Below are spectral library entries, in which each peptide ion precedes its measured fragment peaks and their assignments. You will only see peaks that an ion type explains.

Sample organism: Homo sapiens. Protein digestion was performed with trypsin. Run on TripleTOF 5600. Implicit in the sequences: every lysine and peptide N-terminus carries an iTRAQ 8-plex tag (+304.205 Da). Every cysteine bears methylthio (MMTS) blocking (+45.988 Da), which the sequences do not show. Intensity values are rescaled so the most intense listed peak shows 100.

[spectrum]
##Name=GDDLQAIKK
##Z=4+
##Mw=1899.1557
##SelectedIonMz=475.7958
# Peak m/z, abundance, Ion
305.2120, 36, intact tag
362.2326, 10, b1
451.3178, 85, y1
592.2864, 100, b3
833.4290, 5, b5
883.6192, 14, y2
904.4667, 5, b6
996.7012, 8, y3
1067.7350, 15, y4
Estimated probability: 99%

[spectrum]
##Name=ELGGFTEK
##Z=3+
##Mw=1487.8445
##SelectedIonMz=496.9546
# Peak m/z, abundance, Ion
249.1243, 6, int(FT)
305.2136, 16, intact tag
406.2614, 9, a1
434.2547, 95, b1
451.3158, 100, y1
529.3278, 4, b2-H2O
547.3403, 23, b2
580.3608, 33, y2
604.3602, 29, b3
633.3857, 5, a4
661.3822, 72, b4
681.4069, 18, y3
780.4562, 15, a5
808.4537, 14, b5
891.4867, 6, b6-H2O
Estimated probability: 99%

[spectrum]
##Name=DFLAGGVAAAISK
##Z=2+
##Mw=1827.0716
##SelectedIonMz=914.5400
# Peak m/z, abundance, Ion
420.2421, 100, b1
567.3089, 40, b2
680.3881, 59, b3
722.4724, 25, y4
808.4553, 20, b5
865.4727, 31, b6
1060.6427, 10, y9-NH3
1077.6752, 15, y9
1106.5946, 25, b9
1148.6882, 48, y10
1290.7344, 15, b11
1359.7555, 10, b12-H2O
Estimated probability: 99%

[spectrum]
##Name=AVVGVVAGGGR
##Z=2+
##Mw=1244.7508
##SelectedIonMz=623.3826
# Peak m/z, abundance, Ion
158.0921, 2, y1-NH3
175.1191, 3, y1
256.1654, 3, int(VVG)
329.1558, 3, y4-NH3
346.1835, 2, y4
348.2545, 2, a1
355.2297, 1, int(VVGV)
376.2492, 31, b1
400.1970, 2, y5-NH3
417.2173, 3, y5
447.3198, 3, a2
475.3156, 12, b2
499.2672, 1, y6-NH3
516.2827, 4, y6
574.3821, 5, b3
615.3553, 2, y7
631.4044, 5, b4
655.3547, 1, y8-NH3
672.3781, 15, y8
730.4698, 3, b5
754.4147, 2, y9-NH3
771.4475, 17, y9
829.5385, 3, b6
870.5122, 19, y10
1245.7548, 100, p
Estimated probability: 99%

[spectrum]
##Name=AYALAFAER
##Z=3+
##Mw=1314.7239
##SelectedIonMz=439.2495
# Peak m/z, abundance, Ion
136.0762, 35, Y immonium
158.0918, 13, y1-NH3
175.1196, 33, y1
305.2108, 69, intact tag
348.2484, 8, a1
375.1988, 23, y3
376.2493, 100, b1
511.3206, 24, a2
522.2639, 55, y4
539.3068, 50, b2
582.3503, 13, a3
593.3083, 47, y5
610.3470, 59, b3
706.3810, 16, y6
723.4291, 10, b4
Estimated probability: 99%